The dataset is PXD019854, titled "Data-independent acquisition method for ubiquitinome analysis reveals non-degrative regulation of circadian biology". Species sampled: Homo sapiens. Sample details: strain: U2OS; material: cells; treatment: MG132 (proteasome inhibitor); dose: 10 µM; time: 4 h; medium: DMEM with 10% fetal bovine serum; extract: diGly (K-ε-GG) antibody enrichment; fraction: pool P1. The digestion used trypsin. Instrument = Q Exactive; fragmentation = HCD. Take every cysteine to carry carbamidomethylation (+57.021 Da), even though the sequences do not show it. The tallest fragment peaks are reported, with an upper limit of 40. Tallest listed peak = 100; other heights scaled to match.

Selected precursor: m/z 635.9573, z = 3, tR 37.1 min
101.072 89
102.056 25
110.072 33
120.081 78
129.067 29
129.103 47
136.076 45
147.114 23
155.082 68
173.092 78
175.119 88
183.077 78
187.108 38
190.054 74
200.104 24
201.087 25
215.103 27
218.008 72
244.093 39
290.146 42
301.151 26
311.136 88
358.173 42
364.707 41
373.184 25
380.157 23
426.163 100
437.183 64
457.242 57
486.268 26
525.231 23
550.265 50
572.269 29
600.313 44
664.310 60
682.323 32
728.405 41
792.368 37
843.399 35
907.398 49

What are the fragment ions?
[(175.119, "y1"), (290.146, "y2"), (437.183, "y3"), (550.265, "y4"), (664.310, "y5"), (792.368, "y6"), (907.398, "y7"), (682.323, "y10++"), (201.087, "b2"), (373.184, "y3-CH4SO"), (486.268, "y4-CH4SO"), (600.313, "y5-CH4SO"), (843.399, "y7-CH4SO"), (183.077, "b2-H2O"), (311.136, "b3-H2O"), (426.163, "b4-H2O"), (525.231, "b5-H2O"), (102.056, "a1"), (173.092, "a2"), (301.151, "a3"), (187.108, "int DV-CO"), (200.104, "int AQ"), (215.103, "int DV"), (244.093, "int QD"), (358.173, "int K[GG]D"), (457.242, "int DVK[GG]"), (572.269, "int DVK[GG]D"), (101.072, "Imm-Q")]

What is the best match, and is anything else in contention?
EAQDVK[GG]DVDQNLM[Oxidation]DR
Estimated confidence: 99%

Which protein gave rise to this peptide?
Laminin subunit gamma-1 (LAMC1, P11047), residues 1088 to 1102.

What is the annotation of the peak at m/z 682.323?
The m/z 682.323 peak is y10++, meaning the last 10 residues (KDVDQNLMDR), charge 2+.

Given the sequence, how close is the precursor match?
Since the calculated m/z is 635.9584, the error works out to -1.8 ppm.